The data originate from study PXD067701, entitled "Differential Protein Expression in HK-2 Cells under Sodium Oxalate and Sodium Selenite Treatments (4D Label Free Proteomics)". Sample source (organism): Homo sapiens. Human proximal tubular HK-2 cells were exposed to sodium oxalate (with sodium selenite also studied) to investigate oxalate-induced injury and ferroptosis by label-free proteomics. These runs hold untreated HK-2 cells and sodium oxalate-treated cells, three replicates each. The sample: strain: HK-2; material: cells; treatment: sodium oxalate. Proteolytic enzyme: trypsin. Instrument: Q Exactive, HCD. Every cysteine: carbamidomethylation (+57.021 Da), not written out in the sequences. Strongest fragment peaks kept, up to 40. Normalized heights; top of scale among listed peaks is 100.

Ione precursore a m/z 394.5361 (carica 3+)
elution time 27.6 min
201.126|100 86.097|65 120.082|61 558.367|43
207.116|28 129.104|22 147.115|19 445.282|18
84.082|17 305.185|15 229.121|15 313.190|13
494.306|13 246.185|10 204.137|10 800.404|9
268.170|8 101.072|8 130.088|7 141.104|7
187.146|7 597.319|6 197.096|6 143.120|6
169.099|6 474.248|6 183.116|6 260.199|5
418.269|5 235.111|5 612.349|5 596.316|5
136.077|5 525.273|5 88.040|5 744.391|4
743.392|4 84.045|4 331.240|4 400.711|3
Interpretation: SFFGMDRPPK
Estimated confidence: fairly confident, 90%
Modifications: none; Theoretical neutral mass: 1180.5699 Da; Mass error: +14.0 ppm; Cleavages seen: 5 of 9; From protein: GDP-fucose protein O-fucosyltransferase 1 (POFUT1, Q9H488); Residues: 374-383; Organism: Homo sapiens
Marked peaks: y1 147.12, y5 612.35, y6 743.39, y7 800.40, y7^2 400.71, y8^2 474.25, b2 235.11, y1-H2O 129.10, y1-NH3 130.09, a2 207.12, immonium K-NH3 84.08, immonium D 88.04, immonium F 120.08